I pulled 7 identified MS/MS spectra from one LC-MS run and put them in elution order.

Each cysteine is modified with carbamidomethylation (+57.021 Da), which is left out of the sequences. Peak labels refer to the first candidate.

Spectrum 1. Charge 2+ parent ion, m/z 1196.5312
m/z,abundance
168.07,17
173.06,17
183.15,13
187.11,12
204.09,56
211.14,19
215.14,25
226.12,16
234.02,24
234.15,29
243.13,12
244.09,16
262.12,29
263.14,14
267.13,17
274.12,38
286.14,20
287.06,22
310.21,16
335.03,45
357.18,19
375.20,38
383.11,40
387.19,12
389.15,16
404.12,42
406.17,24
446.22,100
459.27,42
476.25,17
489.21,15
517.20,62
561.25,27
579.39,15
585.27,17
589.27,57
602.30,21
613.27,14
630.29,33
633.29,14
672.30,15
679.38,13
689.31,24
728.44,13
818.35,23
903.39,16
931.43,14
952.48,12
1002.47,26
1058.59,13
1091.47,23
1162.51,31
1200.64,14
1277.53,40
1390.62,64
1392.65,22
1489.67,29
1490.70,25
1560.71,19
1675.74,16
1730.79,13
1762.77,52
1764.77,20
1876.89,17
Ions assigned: 215.14 int(LE-CO); 234.15 y2+; 243.13 int(LE); 244.09 int(DQ); 274.12 b2+; 286.14 int(DAV); 357.18 int(DQI); 387.19 int(ISDA); 389.15 b3+; 404.12 int(CDQ); 446.22 y4+; 489.21 a4+; 517.20 b4+; 561.25 y5+; 602.30 a5+; 613.27 b5-NH3+; 630.29 b5+; 672.30 y6-NH3+; 689.31 y6+; 818.35 y7+; 903.39 b8+; 931.43 y8+; 1002.47 b9+; 1091.47 y9+; 1162.51 y10+; 1277.53 y11+; 1390.62 y12+; 1489.67 y13+; 1560.71 y14+; 1675.74 y15+; 1762.77 y16+
Sequences that fit:
  LCDQISDAVLDACLEQDPDSK, probability 0.99
Elemental formula: C97H158N26O40S2

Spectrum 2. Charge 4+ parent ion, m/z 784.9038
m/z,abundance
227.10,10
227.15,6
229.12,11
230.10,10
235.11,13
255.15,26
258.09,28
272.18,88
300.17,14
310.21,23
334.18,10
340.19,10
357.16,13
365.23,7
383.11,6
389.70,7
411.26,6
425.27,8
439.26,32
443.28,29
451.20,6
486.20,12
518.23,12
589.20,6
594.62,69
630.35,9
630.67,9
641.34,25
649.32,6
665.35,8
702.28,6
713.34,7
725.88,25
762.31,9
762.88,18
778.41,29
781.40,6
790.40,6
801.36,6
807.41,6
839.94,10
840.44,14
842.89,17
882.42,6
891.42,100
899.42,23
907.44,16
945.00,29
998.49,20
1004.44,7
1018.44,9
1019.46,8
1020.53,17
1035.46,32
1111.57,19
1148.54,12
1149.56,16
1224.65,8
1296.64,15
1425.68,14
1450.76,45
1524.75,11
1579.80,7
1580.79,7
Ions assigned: 235.11 b2+; 310.21 int(LVP); 334.18 b3+; 340.19 int(PEI); 439.26 int(PIVE); 665.35 int(PIVEPE); 725.88 y13++; 781.40 y14-H2O++; 790.40 y14++; 839.94 y15++; 840.44 y15++ M+1; 899.42 y8+; 945.00 y17++; 998.49 y9+; 1018.44 b9-NH3+; 1035.46 b9+; 1111.57 y10+; 1148.54 b10+; 1224.65 y11+; 1450.76 y13+; 1579.80 y14+; 1580.79 y14+ M+1
Sequences that fit:
  YAVICQENGLVPIVEPEILVDGSHDIQK as its M+1 isotope, probability 0.90
Elemental formula: C139H223N35O45S

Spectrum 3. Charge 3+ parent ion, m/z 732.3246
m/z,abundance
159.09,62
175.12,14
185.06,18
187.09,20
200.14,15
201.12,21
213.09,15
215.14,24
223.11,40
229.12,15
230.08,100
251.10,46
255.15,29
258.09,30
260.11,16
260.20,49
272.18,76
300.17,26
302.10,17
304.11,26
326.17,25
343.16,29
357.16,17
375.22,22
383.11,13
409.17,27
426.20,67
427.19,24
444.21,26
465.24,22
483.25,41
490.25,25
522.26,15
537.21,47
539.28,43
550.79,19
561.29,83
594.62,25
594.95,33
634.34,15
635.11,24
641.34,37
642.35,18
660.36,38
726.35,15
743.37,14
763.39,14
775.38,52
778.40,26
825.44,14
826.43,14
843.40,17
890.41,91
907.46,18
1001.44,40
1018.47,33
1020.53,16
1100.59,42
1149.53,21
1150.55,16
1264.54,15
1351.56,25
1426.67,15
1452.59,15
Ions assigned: 159.09 imm W; 201.12 int(DI-CO); 215.14 int(LT); 229.12 int(DI); 230.08 b2+; 260.11 int(MQ); 260.20 y2+; 272.18 int(LW-CO); 300.17 int(LW); 302.10 int(ADD); 304.11 int(TSD); 343.16 b3+; 375.22 y3+; 426.20 b4-H2O+; 444.21 b4+; 490.25 y4+; 539.28 b5-H2O+; 561.29 y5+; 642.35 y6-H2O+; 660.36 y6+; 726.35 b6-NH3+; 743.37 b6+; 775.38 y7+; 890.41 y8+; 1001.44 y9-NH3+; 1018.47 y9+; 1264.54 y11+; 1351.56 y12+
Sequences that fit:
  DNLTLWTSDMQDDVADDIK, probability 0.90
Elemental formula: C92H143N23O37S

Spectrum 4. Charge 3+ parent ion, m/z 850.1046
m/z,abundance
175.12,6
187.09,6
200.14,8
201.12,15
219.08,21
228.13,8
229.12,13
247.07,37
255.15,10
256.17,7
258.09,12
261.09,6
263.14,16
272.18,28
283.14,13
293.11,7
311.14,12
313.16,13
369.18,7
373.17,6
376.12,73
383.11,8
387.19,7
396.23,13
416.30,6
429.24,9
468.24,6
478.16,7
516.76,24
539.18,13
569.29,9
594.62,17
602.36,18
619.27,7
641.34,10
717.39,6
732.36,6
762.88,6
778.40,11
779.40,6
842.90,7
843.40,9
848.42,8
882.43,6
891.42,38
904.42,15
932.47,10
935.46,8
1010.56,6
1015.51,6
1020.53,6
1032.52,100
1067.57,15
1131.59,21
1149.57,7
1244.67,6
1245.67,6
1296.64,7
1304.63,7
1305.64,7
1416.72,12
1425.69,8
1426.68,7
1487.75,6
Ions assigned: 200.14 y3-NH3++; 369.18 b4-H2O+; 373.17 int(GSEV); 387.19 b4+; 416.30 y3+; 429.24 int(EVTV); 468.24 y8++; 516.76 y9++; 569.29 b6-H2O+; 602.36 y5+; 717.39 y6+; 848.42 y7+; 882.43 y16++; 935.46 y8+; 1032.52 y9+; 1131.59 y10+; 1244.67 y11+; 1245.67 y11+ M+1; 1304.63 b13+; 1305.64 b13+ M+1; 1416.72 y13+; 1487.75 y14+
Sequences that fit:
  LGSEVTVVEFAGDIVPSMDGEIRK, probability 0.99
Elemental formula: C111H182N28O38S
Protein: Dihydrolipoyl dehydrogenase 1, mitochondrial (LPD1, Q9M5K3)

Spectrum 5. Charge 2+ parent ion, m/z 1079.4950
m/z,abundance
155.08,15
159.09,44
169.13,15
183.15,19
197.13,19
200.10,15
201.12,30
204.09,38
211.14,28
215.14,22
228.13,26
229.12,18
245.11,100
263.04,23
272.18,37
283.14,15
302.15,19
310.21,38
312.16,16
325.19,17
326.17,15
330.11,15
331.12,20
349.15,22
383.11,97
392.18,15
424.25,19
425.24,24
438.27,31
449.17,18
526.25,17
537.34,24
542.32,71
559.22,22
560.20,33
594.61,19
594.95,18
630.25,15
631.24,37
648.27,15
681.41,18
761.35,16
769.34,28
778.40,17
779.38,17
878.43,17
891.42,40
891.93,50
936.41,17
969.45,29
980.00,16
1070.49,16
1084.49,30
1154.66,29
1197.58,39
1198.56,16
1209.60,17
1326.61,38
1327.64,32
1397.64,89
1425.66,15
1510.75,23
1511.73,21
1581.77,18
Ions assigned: 200.10 b2+; 449.17 int(AFDD); 526.25 y4+; 559.22 b5-H2O+; 560.20 b5-NH3+; 630.25 b6-H2O+; 631.24 b6-NH3+; 648.27 b6+; 761.35 b7+; 769.34 y6+; 969.45 y8+; 1070.49 parent-H2O++; 1084.49 y9+; 1197.58 y10+; 1326.61 y11+; 1397.64 y12+; 1510.75 y13+; 1581.77 y14+
Sequences that fit:
  QAFDDAIAELDSLNEESYK, probability 0.99
Elemental formula: C93H140N22O37

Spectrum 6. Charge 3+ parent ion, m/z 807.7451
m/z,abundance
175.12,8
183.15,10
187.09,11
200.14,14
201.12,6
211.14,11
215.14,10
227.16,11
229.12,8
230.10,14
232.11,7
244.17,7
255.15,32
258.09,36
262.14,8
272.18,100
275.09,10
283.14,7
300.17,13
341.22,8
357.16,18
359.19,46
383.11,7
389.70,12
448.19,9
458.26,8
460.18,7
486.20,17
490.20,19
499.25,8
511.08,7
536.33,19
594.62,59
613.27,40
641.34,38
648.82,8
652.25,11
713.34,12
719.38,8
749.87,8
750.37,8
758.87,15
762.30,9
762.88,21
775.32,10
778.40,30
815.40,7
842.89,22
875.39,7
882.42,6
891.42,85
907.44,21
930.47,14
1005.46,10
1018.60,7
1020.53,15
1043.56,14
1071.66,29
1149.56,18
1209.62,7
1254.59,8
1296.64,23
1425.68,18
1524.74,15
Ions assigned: 262.14 y2+; 359.19 y3+; 458.26 y4+; 882.42 y15-H2O++; 1254.59 y10+
Sequences that fit:
  QEGLVLLADEVYQENVYVPDK, probability 0.90
Elemental formula: C109H169N25O37

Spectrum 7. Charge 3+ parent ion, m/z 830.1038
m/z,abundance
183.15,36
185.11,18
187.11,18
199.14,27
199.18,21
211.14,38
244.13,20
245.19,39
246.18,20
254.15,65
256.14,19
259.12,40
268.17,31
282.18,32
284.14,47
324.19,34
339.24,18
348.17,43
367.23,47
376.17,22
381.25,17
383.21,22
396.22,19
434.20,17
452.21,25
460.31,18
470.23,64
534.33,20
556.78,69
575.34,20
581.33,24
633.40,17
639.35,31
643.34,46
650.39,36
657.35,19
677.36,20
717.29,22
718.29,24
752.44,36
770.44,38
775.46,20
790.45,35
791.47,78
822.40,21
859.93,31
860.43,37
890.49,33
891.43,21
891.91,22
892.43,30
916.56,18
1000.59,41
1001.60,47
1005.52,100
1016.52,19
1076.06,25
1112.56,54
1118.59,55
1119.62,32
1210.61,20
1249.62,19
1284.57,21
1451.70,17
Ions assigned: 246.18 y2+; 268.17 int(IPG); 282.18 int(AIP); 381.25 int(IPGL); 460.31 y4+; 470.23 int(PGLSD); 575.34 y5+; 639.35 b8-H2O+; 657.35 b8+; 752.44 b9-H2O+; 770.44 b9+; 775.46 y7+; 859.93 y16++; 860.43 y16++ M+1; 890.49 y8+; 1005.52 y9+; 1118.59 y10+; 1249.62 y11+; 1451.70 y13+
Sequences that fit:
  AVGGSLTAIPGLSDMIDDTVDTIVK, probability 0.90
Elemental formula: C107H182N26O39S

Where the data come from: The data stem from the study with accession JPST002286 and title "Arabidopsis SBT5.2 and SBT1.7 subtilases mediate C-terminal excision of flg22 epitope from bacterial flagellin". Apoplastic fluid or o-chlorophenol-extracted culture medium proteins (or gel pieces) reduced with TCEP, alkylated, Lys-C/trypsin digested, C18 desalted; flagellin digests extracted without trypsin. Nano-LC C18, Q Exactive DDA, HCD top10. Sample details: organism: Arabidopsis thaliana; strain: Columbia; material: leaf apoplastic fluid; genotype: wild type; extract: Lys-C/trypsin digest. Proteins were subjected to digestion with trypsin. Which instrument and fragmentation? Q Exactive and HCD.